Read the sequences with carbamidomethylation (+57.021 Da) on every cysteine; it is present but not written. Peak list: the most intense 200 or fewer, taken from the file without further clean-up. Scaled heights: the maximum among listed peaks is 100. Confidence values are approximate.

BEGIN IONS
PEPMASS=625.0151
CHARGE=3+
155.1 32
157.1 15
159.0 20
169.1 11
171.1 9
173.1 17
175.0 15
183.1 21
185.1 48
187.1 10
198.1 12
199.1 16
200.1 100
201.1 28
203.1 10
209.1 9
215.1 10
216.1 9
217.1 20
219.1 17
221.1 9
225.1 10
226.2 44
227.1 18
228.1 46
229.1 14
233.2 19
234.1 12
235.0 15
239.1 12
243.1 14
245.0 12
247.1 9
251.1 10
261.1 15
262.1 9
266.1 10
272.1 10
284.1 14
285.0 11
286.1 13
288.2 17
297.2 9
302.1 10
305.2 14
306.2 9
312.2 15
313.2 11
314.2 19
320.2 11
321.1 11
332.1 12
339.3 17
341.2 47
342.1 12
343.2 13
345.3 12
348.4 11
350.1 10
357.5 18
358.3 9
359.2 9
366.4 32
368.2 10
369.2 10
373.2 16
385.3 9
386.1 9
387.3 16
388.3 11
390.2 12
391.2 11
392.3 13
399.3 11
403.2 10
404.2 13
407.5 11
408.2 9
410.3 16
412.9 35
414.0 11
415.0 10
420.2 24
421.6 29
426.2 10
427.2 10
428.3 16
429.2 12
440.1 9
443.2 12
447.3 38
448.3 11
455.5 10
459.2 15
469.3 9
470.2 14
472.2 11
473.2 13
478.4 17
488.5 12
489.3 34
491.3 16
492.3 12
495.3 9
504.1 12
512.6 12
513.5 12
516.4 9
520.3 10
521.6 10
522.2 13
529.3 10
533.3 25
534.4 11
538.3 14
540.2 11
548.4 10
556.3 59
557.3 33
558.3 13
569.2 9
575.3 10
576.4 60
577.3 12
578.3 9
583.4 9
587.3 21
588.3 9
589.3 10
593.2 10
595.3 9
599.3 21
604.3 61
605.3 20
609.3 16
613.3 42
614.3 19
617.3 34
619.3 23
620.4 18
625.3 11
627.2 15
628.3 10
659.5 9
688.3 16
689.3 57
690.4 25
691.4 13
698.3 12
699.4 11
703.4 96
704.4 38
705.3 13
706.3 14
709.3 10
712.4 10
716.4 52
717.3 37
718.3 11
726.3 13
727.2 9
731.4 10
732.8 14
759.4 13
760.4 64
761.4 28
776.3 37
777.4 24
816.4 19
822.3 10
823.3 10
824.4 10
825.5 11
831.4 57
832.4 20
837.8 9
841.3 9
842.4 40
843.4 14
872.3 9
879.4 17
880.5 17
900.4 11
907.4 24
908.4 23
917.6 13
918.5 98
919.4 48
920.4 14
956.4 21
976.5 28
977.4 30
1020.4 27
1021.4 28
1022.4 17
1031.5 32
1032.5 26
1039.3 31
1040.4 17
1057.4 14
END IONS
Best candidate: K[+8.0142]IHTEPQLSAALEYVR[+10.0083]
ID confidence: very high, 99%
Mods: a heavy SILAC label on K1 and a heavy SILAC label on R16 | Molecular formula: C71[13C]12H135N17[15N]6O25 | Precursor mass error: +0.6 ppm | Matched intensity: 21% | From protein: Glutamine--tRNA ligase (QARS1, P47897) | Organism: Homo sapiens | Precursor neutral mass: 1872.023 Da | Order not shown by the fragments: K1-H3, T4-E5, P6-Q7
Peak assignments: [(918.5, "y8"), (760.4, "y6"), (576.4, "y4"), (689.3, "y5"), (831.4, "y7"), (919.4, "y8 isotope"), (185.1, "y1"), (842.4, "b7"), (447.3, "y3"), (617.3, "b5"), (1031.5, "y9"), (761.4, "y6 isotope"), (1032.5, "y9 isotope"), (690.4, "y5 isotope"), (599.3, "b5-H2O"), (832.4, "y7 isotope"), (478.4, "b8++"), (387.3, "b3"), (843.4, "b7 isotope"), (284.1, "y2"), (577.3, "y4 isotope"), (448.3, "y3 isotope"), (516.4, "y9++")]

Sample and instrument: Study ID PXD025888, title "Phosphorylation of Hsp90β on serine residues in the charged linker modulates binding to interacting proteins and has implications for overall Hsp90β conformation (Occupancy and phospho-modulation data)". Sample from Homo sapiens. Instrument = Orbitrap Fusion. Fragments were measured at unit resolution, so match them within 0.5 m/z.